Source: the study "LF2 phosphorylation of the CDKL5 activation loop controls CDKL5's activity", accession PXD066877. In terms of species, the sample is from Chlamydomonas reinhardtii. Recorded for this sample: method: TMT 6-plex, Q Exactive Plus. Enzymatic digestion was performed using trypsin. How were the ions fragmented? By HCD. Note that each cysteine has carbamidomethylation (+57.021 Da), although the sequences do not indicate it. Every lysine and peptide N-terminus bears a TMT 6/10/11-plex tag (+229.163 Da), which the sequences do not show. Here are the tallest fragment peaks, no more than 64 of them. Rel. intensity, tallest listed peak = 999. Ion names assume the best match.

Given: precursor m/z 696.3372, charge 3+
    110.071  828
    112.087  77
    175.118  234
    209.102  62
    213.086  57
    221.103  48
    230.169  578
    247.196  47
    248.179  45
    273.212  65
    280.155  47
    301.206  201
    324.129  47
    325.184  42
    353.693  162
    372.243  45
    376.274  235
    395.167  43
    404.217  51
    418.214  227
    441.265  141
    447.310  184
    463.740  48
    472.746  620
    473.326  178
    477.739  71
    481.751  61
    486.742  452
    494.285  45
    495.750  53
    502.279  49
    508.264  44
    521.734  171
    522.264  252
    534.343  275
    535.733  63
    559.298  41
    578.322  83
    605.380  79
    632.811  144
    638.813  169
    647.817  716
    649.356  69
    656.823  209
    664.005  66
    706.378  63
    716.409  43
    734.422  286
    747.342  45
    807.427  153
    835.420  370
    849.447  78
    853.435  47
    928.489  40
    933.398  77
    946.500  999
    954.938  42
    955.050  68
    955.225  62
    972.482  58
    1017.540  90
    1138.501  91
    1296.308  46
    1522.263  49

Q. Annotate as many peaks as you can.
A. y1 +K (376.274); y2 +A (447.310); y3 +S (534.343); y4 +A (605.380); y5 +E (734.422); y6 +D (849.447); y7 +P (946.500); y8 +A (1017.540); b1 +A (301.206); b2 +A (372.243); b5 +S[Phospho]HA (747.342); b7 +GE (933.398); b8^2 +H (535.733); y5-18 (716.409); y7-18 (928.489); b3-98 (441.265); b4-98 (578.322); b5-98 (649.356); b5-98^2 (325.184); b6-98 (706.378); b6-98^2 (353.693); b7-98 (835.420); b7-98^2 (418.214); b8-98 (972.482); b8-98^2 (486.742); b9-98^2 (522.264); a1 (273.212); internal-HA (209.102); internal-PD (213.086); internal-GEH (324.129); internal-HAGE (395.167); H immonium (110.071); tag ion (230.169)

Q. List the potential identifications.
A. AAS[Phospho]HAGEHAPDEASAK
Estimated confidence: near certain

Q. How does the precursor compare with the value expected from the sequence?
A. The theoretical m/z is 696.3368, which gives an error of +0.5 ppm.

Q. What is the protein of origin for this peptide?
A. Uncharacterized protein (CHLRE_12g502150v5, A0A2K3D375), residues 520 to 535.

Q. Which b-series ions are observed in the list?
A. b1, b2, b5, b7 and b8.

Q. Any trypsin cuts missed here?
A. No missed cleavages.